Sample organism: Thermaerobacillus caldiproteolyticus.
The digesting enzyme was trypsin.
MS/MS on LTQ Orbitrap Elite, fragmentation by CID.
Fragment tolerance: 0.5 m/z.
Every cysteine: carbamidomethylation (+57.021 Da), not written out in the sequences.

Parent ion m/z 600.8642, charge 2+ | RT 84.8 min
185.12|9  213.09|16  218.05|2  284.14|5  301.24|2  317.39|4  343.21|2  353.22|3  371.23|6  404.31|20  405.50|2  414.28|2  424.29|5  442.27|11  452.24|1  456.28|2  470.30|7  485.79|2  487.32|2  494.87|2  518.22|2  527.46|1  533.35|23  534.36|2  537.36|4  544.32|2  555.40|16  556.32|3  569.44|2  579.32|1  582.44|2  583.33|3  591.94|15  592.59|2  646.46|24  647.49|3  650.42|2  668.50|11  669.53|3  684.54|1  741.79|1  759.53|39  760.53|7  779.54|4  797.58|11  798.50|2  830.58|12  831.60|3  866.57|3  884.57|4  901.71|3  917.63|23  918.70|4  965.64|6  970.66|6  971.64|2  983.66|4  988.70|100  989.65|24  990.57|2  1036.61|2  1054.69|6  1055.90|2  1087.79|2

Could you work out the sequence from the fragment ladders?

At charge 2+, a precursor m/z of 600.8642 gives a neutral mass of 1199.714 Da.

Start at 19.018 (water plus a proton) and follow the y series from the C-terminus:
y? 317.39: +298.37 = residues not identified by this step
y? 404.31: +86.92 = S
y? 533.35: +129.04 = E
y? 646.46: +113.11 = L/I
y? 759.53: +113.07 = L/I
y? 830.58: +71.05 = A
y? 917.63: +87.05 = S
y? 988.70: +71.07 = A
y? 1087.79: +99.09 = V
Difference between MH+ and the last y ion: 112.93 = L/I

Start at 1.007 (a proton) and follow the b series from the N-terminus:
b2 213.09: +212.08 = a gap that may be D + P, or L/I + V (this step gives no order)
b3 284.14: +71.05 = A
b4 371.23: +87.09 = S
b5 442.27: +71.04 = A
b6 555.40: +113.13 = L/I
b7 668.50: +113.10 = L/I
b8 797.58: +129.08 = E
b9 884.57: +86.99 = S
b10 983.66: +99.09 = V
b11 1054.69: +71.03 = A
Difference between MH+ less water and the last b ion: 128.02 = K/Q

IVASALLESVAK, calculated mass 1199.713 Da, is the peptide that was matched. Note that the steps do not separate L from I or K from Q.

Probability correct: 99%
Peak annotations:
- 317.39: y3
- 404.31: y4
- 533.35: y5
- 646.46: y6
- 759.53: y7
- 830.58: y8
- 917.63: y9
- 988.70: y10
- 494.87: y10++
- 1087.79: y11
- 213.09: b2
- 284.14: b3
- 371.23: b4
- 442.27: b5
- 555.40: b6
- 668.50: b7
- 797.58: b8
- 884.57: b9
- 983.66: b10
- 1054.69: b11
- 970.66: y10-H2O
- 353.22: b4-H2O
- 424.29: b5-H2O
- 537.36: b6-H2O
- 650.42: b7-H2O
- 779.54: b8-H2O
- 866.57: b9-H2O
- 965.64: b10-H2O
- 1036.61: b11-H2O
- 185.12: a2
- 343.21: a4
- 414.28: a5
- 591.94: precursor-H2O++
- 405.50: y4 iso1
- 534.36: y5 iso1
- 556.32: b6 iso1
- 647.49: y6 iso1
- 669.53: b7 iso1
- 760.53: y7 iso1
- 798.50: b8 iso1
- 831.60: y8 iso1
- 918.70: y9 iso1
- 989.65: y10 iso1